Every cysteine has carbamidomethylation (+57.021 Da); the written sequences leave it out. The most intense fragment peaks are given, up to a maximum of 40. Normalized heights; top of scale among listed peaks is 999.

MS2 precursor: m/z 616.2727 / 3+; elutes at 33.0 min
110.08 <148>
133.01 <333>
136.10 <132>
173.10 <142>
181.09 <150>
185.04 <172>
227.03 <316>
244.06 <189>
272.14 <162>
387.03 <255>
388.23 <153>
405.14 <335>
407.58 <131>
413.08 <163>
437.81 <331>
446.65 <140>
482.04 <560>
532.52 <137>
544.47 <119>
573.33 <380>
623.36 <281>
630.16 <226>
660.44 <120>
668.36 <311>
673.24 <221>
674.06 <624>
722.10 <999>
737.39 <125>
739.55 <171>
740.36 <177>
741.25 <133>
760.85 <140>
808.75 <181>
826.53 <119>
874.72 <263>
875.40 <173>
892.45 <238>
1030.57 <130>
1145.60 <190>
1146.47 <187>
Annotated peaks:
- y_2, 272.14
- y_5, 623.36
- y_6, 737.39
- y_9, 1030.57
- y_10, 1145.60
- y_10++, 573.33
- y_11++, 630.16
- y_12++, 673.24
- y_13++, 722.10
- y_13+++, 482.04
- b_3, 405.14
- b_8++, 437.81
- b_2-H2O, 227.03
- immonium H, 110.08
- immonium Y, 136.10
Peptide: EDCPSLN(+0.98)GVHNTSYPR [near certain]
Mods: deamidation on N7
Molecular formula: C76H115N23O29S
Error: +0.6 ppm
Source protein: NAD-capped RNA hydrolase NUDT12 (NUDT12, Q9BQG2)
Organism: Homo sapiens
Order taken from the database: E1-C3, V9-H10, T12-Y14, P15-R16

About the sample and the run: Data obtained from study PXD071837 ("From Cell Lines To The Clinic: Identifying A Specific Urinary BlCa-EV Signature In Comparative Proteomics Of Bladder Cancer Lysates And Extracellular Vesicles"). Organism: Homo sapiens. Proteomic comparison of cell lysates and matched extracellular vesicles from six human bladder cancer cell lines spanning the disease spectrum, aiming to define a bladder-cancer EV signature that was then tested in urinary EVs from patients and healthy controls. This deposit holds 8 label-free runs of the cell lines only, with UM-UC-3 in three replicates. Proteins were proteolysed with trypsin. The fragmentation method was HCD, and the measurements were made on Orbitrap Eclipse. Fragment masses are of low resolution, good to about 0.5 m/z.